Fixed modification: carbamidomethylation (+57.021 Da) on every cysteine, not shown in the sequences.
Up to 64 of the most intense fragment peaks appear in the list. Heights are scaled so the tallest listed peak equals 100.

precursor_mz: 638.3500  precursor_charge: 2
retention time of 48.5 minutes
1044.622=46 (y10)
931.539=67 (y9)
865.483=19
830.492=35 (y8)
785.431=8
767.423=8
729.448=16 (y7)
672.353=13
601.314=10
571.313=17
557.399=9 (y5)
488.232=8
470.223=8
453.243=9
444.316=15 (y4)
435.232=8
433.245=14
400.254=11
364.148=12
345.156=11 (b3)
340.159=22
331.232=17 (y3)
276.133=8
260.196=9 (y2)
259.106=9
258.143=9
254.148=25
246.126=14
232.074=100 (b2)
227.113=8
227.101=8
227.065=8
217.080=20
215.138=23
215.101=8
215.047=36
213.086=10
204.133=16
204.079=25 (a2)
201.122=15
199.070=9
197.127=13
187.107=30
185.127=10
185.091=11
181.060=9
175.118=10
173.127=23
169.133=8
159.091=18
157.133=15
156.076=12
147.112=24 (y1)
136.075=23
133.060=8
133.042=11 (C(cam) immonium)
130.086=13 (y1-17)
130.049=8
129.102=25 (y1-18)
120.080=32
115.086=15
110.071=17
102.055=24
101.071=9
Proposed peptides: {"ACLTTGDIIAIK": "high, 99%"}
Modified residues: only the fixed ones
Molecular formula: C55H98N14O18S
Error: -3.9 ppm
Share of listed intensity explained: 38%
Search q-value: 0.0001
Measured neutral mass: 1274.685 Da
Peptide ends: one end was not made by the enzyme
Order not fixed by the main ion series: A1-C2, G6-D7

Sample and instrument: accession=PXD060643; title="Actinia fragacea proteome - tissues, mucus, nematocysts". Species of origin: Actinia fragacea. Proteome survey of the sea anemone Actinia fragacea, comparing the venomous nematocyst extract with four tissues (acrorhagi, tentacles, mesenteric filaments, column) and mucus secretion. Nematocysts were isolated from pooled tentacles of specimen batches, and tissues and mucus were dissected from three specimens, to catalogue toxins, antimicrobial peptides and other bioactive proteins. The sample: extract: SDT buffer protein extract, trypsin digest. Enzyme used for proteolysis: trypsin. The measurements used Q Exactive HF as the mass spectrometer and HCD for fragmentation.